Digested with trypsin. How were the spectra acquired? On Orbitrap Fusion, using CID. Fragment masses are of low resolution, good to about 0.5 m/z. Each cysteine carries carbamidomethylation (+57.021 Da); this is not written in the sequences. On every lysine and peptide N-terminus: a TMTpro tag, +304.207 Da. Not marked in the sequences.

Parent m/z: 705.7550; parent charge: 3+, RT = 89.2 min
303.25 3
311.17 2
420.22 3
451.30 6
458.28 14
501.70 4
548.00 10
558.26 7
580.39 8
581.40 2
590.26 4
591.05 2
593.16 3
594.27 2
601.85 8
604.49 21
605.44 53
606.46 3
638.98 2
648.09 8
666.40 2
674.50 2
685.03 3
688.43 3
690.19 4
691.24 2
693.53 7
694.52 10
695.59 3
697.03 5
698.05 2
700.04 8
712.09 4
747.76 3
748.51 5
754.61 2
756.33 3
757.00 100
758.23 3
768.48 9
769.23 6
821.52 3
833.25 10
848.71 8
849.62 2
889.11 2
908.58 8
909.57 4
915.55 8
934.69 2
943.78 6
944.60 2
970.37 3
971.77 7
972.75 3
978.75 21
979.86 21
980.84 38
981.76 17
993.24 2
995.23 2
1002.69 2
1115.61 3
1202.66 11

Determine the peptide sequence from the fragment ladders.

Neutral precursor mass: 2114.243 Da, from m/z 705.7550 at charge 3+.

y ions in order from the C-terminus, measured from water plus a proton (19.018):
y1 451.30: +432.28 = K(+304.21)
y2 580.39: +129.09 = E
y3 693.53: +113.14 = L/I
y4 821.52: +127.99 = Q
y5 908.58: +87.06 = S
From the last y ion to the whole peptide (MH+): 1206.67 = a stretch of undetermined residues

The b series goes from the N-terminus, and its starting value is a proton (1.007):
b1 420.22: +419.21 = D with the terminal +304.21
b3 980.84: +560.62 = a gap that fits K(+304.21) + Q (order open)

Between the cleavages of b 980.84 and y 908.58, by the precursor mass: 226.84 = a gap that fits A + R, or L/I + N, or Q + V (order open)

Sequence with mass gaps: D<560.62><226.84>SQLEK. I and L are not distinguished.

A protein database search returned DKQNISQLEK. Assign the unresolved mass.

K[TMTpro]Q weighs 560.361, for the gap of 560.62.
NI weighs 227.127, for the gap of 226.84.
Whole peptide: calculated 2114.252 Da, measured 2114.243.

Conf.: very high
Annotated peaks: 420.22: b1, 451.30: y1, 548.00: b4^2, 580.39: y2, 581.40: y2 iso1, 604.49: b5^2, 648.09: b6^2, 693.53: y3, 712.09: b7^2, 768.48: b8^2, 821.52: y4, 833.25: b9^2, 848.71: y9^2, 908.58: y5, 909.57: y5 iso1, 980.84: b3, 981.76: b3 iso1